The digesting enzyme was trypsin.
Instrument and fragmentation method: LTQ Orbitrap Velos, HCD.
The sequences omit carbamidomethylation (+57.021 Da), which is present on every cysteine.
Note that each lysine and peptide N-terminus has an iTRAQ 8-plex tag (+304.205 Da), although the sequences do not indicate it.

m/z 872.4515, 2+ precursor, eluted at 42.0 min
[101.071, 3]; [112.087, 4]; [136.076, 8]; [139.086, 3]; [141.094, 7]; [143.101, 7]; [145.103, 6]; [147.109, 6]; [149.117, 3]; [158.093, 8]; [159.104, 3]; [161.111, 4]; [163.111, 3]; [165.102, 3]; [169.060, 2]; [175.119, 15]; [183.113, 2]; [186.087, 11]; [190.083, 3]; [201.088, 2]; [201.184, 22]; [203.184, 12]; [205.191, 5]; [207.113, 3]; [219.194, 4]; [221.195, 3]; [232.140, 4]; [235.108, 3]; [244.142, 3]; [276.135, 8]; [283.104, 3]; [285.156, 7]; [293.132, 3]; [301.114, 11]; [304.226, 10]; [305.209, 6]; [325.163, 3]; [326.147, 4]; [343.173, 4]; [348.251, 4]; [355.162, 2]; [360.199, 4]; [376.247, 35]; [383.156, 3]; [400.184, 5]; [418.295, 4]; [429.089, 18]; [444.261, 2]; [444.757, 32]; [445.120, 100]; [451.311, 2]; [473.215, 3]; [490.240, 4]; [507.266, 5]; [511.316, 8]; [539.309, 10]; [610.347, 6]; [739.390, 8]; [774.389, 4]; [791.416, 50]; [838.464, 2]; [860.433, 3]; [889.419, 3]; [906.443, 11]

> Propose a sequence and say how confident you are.
AYAEVDGQVFQGR, 0.99

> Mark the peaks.
- y1 +R, 175.119
- y2 +G, 232.140
- y3 +Q, 360.199
- y4 +F, 507.266
- y7 +GQV, 791.416
- y8 +D, 906.443
- b1 +A, 376.247
- b2 +Y, 539.309
- b3 +A, 610.347
- b4 +E, 739.390
- b5 +V, 838.464
- y1-NH3, 158.093
- y3-NH3, 343.173
- y4-NH3, 490.240
- y7-NH3, 774.389
- y8-NH3, 889.419
- a1, 348.251
- a2, 511.316
- int GQV, 285.156
- int DGQ, 301.114
- int VDGQ, 400.184
- Q immonium, 101.071
- R-NH3 immonium, 112.087
- Y immonium, 136.076
- intact tag, 305.209